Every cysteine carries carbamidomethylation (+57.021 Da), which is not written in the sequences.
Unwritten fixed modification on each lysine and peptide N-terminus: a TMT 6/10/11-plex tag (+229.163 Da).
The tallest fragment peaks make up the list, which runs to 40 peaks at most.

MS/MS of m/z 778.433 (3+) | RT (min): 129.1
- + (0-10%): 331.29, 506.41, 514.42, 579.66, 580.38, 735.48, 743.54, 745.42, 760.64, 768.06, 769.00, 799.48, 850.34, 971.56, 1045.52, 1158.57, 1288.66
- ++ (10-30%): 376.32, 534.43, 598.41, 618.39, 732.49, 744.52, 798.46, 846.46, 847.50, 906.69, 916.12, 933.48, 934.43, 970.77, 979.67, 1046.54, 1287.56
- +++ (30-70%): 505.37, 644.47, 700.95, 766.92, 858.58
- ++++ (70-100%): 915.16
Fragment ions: 376.32 y1 +K, 505.37 y2 +E, 618.39 y3 +L, 732.49 y4 +N, 846.46 y5 +N, 933.48 y6 +S, 1046.54 y7 +L, 331.29 b1 +T, 598.41 b4 +PAV, 798.46 b6 +SI, 1045.52 b8 +SC, 1158.57 b9 +L, 1287.56 b10 +E, 644.47 b10++, 700.95 b11++ +L, 744.52 b12++ +S, 858.58 b14++ +NN, 915.16 b15++ +L, 979.67 b16++ +E, 514.42 b8-H2O++, 735.48 b12-H2O++, 970.77 b16-H2O++, 506.41 y2 iso1, 799.48 b6 iso1, 847.50 y5 iso1, 934.43 y6 iso1
Best candidate: TPAVSISCLELSNNLEK
Confidence: 99%
Mods: only the fixed ones
Molecular formula: C95[13C]8H175N23[15N]2O33S
Theoretical neutral mass: 2332.2714 Da
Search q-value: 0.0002
Protein match: Proton-coupled zinc antiporter SLC30A1 (SLC30A1, Q9Y6M5)
Species: Homo sapiens
Residues whose order the peaks leave open: P2-V4, S5-I6, S7-C8

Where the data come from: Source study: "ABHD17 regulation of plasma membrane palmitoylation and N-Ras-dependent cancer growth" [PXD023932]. The analysed material came from Homo sapiens. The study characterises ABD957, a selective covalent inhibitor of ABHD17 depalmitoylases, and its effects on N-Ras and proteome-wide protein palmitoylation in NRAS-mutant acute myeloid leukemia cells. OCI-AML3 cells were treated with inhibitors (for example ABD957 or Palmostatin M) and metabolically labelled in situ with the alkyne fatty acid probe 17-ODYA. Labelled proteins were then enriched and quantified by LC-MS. The sample: strain: OCI-AML3; material: cells. Enzyme used for proteolysis: trypsin. Fragmentation = CID. Fragment tolerance: 0.5 m/z.